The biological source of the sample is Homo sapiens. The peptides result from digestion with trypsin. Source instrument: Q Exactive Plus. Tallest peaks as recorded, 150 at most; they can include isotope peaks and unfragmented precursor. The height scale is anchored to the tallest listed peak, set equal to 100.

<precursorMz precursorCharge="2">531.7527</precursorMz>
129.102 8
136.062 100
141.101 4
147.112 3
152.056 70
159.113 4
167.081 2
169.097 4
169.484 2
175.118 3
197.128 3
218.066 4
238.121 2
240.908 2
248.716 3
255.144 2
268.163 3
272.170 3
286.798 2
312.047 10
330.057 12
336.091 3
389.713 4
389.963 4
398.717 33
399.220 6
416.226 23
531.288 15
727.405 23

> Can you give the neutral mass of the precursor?
In daltons, 1061.491, from (m/z − 1.00728) × 2.

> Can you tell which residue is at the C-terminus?
Arginine (R).

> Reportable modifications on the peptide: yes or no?
Yes. Mods: phosphorylation on S3.

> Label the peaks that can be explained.
- 398.717: y8-H3PO4^2
- 416.226: y4
- 727.405: y7
- 399.220: y8-H3PO4^2 iso1
- 141.101: a2
- 169.097: b2
- 175.118: y1
- 272.170: y2
- 336.091: b3
- 238.121: b3-H3PO4
- 255.144: y2-NH3

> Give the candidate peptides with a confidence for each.
  APS[Phospho]PTLGSPR, 0.99

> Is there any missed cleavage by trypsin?
No, none.